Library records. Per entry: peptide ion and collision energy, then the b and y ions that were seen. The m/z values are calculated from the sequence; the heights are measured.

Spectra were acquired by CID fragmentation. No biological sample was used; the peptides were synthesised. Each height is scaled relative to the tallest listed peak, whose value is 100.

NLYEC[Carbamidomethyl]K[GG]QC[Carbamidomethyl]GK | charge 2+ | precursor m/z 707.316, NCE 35
204.134 2 y2+
228.134 4 b2+
364.165 14 y3+
391.198 23 b3+
447.700 5 y6++
492.223 11 y4+
512.221 2 y7++
520.240 6 b4+
593.753 100 y8++
605.753 1 b8++
634.263 3 b9++
650.295 45 y9++
680.271 8 b5+
734.361 10 y5+
894.392 35 y6+
922.409 5 b6+
1023.435 48 y7+
1050.467 8 b7+
1186.498 30 y8+
1210.498 6 b8+
1267.519 2 b9+

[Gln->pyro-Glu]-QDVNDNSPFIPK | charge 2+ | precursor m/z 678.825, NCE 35
244.166 47 y2+
357.250 3 y3+
440.178 1 b4+
504.318 1 y4+
516.261 4 y9++
555.205 5 b5+
565.796 2 y10++
601.371 12 y5+
669.247 33 b6+
688.403 10 y6+
756.279 15 b7+
802.446 4 y7+
917.473 2 y8+
1000.401 6 b9+
1113.485 100 b10+
1210.537 2 b11+

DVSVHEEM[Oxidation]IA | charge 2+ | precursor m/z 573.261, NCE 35
203.139 4 y2+
215.103 3 b2+
350.174 2 y3+
466.213 3 y8++
472.195 38 b8++
479.217 4 y4+
528.737 100 b9++
538.262 1 b5+
745.319 3 y6+
796.347 4 b7+
931.419 13 y8+
943.383 58 b8+
1056.467 2 b9+

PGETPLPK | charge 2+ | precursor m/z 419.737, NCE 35
147.113 8 y1+
155.081 16 b2+
244.166 70 y2+
278.179 2 y5++
284.124 19 b3+
342.700 4 y6++
357.250 8 y3+
371.211 5 y7++
385.172 31 b4+
454.302 30 y4+
482.225 13 b5+
555.350 32 y5+
595.309 38 b6+
684.393 35 y6+
692.361 6 b7+
741.414 100 y7+

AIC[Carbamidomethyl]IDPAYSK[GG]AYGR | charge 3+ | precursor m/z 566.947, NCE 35
185.128 6 b2+
232.140 2 y2+
345.159 9 b3+
395.204 3 y3+
398.209 3 y6++
458.243 2 b4+
466.241 4 y4+
479.741 5 y7++
515.259 1 y8++
621.299 16 y10++
677.841 26 y11++
708.379 2 y5+
741.360 2 b7+
757.856 100 y12++
795.411 3 y6+
904.423 2 b8+
958.474 2 y7+
1126.564 2 y9+